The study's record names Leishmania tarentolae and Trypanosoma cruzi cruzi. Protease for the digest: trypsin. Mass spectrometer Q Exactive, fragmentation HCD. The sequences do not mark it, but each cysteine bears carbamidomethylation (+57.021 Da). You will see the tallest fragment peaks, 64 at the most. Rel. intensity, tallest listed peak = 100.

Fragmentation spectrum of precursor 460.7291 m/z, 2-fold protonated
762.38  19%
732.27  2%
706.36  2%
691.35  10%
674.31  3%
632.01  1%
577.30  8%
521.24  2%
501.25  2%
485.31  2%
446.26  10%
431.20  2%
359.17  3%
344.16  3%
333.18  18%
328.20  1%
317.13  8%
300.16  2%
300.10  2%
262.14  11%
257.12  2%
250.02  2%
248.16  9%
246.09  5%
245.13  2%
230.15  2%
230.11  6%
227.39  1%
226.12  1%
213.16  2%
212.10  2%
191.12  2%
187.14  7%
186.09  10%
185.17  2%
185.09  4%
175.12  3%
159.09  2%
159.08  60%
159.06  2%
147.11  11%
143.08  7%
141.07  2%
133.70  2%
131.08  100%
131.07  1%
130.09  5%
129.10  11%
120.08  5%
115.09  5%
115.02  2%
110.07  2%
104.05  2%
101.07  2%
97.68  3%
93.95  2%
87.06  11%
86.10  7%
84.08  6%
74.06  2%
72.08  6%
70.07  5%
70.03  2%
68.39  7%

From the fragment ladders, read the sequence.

In neutral form, the 2+ precursor at m/z 460.7291 has a mass of 919.444 Da.

y ladder, starting at 19.018 for water plus a proton, read from the C-terminus:
y1 147.11: +128.09 = K
y2 262.14: +115.03 = D
y3 333.18: +71.04 = A
y4 446.26: +113.08 = L/I
y5 577.30: +131.04 = M
y6 691.35: +114.05 = N
y7 762.38: +71.03 = A
From the final y ion to the whole peptide (MH+): 158.07 = a gap that may be A + S, or G + T (this step gives no order)

The b ions, taken from the N-terminus, build up from a proton (1.007):
b2 159.08: +158.07 = a gap that may be A + S, or G + T (this step gives no order)
b3 230.11: +71.03 = A
b4 344.16: +114.05 = N

That gives {158.07}ANMLADK; these steps do not settle the rest. L is written for L/I.

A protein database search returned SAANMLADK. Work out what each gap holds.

- SA: calculated 158.069, observed 158.07
The peptide's calculated mass is 919.443 Da.

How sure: 0.99
Fragment annotation: immonium K-NH3 (84.08) | immonium L/I (86.10) | immonium N (87.06) | immonium M (104.05) | AA-CO internal (115.09) | y1-H2O (129.10) | y1-NH3 (130.09) | a2 (131.08) | b2-H2O (141.07) | AA internal (143.08) | y1 (147.11) | b2 (159.08) | AN internal (186.09) | b3-H2O (212.10) | b3 (230.11) | ML internal (245.13) | NM internal (246.09) | AAN internal (257.12) | y2 (262.14) | LAD internal (300.16) | ANM internal (317.13) | y3 (333.18) | b4 (344.16) | NML internal (359.17) | MLAD internal (431.20) | y4 (446.26) | y5 (577.30) | y6-NH3 (674.31) | y6 (691.35) | y7 (762.38)